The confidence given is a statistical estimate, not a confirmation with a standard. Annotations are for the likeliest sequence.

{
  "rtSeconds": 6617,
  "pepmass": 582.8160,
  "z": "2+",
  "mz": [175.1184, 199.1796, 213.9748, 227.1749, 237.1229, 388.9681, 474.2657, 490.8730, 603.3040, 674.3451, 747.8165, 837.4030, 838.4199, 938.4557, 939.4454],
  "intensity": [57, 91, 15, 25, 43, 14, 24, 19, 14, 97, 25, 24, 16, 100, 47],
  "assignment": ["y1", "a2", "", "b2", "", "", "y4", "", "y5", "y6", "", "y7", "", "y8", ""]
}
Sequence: LLTYAELADR (near certain)
Modified residues: none
Formula: C52H85N13O17
Calculated monoisotopic mass: 1163.6186 Da
Matched intensity: 71%
Order taken from the database: L7-D9

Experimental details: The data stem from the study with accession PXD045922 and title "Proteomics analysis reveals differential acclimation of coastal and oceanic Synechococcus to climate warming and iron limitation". Recorded for this sample: organism: Synechococcus sp; material: cells; medium: Aquil synthetic seawater. Enzyme used for proteolysis: trypsin. The instrument in this experiment was Q Exactive.